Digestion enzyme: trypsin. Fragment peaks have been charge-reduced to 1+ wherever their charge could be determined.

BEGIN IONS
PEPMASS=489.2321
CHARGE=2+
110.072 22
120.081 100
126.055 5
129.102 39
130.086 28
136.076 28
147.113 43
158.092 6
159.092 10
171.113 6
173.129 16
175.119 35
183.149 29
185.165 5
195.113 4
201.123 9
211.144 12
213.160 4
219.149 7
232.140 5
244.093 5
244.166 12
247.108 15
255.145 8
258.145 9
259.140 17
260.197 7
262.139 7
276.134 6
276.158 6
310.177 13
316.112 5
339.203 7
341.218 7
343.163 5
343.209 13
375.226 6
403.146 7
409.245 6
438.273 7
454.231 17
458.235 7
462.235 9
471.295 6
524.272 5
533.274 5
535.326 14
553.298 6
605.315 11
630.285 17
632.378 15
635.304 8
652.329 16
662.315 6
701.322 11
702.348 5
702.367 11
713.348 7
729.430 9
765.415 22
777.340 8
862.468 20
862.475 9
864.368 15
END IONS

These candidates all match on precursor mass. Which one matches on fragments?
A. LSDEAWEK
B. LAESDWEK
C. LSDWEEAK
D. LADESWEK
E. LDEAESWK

Selected: A, LSDEAWEK. Tally of matched b and y ions: 8 for A, 4 for B, 5 for C, 4 for D and 2 for E.

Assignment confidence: high
Ions assigned: 147.11 -> y1 +K; 276.16 -> y2 +E; 462.24 -> y3 +W; 533.27 -> y4 +A; 662.32 -> y5 +E; 777.34 -> y6 +D; 864.37 -> y7 +S; 201.12 -> b2 +LS; 129.10 -> y1-H2O; 130.09 -> y1-NH3; 258.15 -> y2-H2O; 173.13 -> a2; 159.09 -> W immonium